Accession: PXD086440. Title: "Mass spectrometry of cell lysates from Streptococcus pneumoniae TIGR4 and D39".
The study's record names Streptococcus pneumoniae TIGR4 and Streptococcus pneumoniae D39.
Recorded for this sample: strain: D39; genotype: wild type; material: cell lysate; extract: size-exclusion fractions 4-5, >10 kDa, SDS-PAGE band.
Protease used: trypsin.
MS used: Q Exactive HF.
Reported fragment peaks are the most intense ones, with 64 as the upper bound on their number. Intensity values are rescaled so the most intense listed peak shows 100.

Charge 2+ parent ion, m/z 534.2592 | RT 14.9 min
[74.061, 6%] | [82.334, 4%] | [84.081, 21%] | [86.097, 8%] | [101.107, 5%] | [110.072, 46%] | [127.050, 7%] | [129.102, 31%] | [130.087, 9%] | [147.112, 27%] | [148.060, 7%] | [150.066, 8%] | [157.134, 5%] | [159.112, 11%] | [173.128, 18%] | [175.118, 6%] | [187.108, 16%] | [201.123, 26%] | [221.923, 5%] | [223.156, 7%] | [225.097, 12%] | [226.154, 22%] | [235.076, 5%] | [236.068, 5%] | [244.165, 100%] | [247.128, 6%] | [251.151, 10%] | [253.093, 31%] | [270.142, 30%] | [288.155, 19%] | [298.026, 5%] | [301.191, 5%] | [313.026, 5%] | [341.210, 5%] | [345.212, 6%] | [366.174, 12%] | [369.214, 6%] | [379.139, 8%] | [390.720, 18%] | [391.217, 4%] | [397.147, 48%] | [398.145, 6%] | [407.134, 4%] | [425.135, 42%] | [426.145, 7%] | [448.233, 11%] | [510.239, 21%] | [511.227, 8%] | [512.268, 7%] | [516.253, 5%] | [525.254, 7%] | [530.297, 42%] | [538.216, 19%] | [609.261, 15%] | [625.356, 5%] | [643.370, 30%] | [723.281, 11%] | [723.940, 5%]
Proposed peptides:
  GDDHIANTPK, 0.99
Modified residues: none | Precursor error: -0.5 ppm | Backbone bonds with an ion: 8 of 9 | Source protein: Glutamate--tRNA ligase (gltX, Q04IA3) | Observed mass: 1066.504 Da
Fragment matches: 74.06 (imm. T), 84.08 (imm. K-NH3), 86.10 (imm. L/I), 101.11 (imm. K), 110.07 (imm. H), 129.10 (y1-H2O), 130.09 (y1-NH3), 147.11 (y1), 223.16 (internal HI-CO), 225.10 (internal DH-CO), 226.15 (y2-H2O), 244.17 (y2), 251.15 (internal HI), 253.09 (internal DH), 345.21 (y3), 366.17 (internal DHI), 390.72 (y7++), 397.15 (a4), 407.13 (b4-H2O), 425.14 (b4), 448.23 (y8++), 525.25 (prec-H2O++), 530.30 (y5), 538.22 (b5), 609.26 (b6), 625.36 (y6-H2O), 643.37 (y6)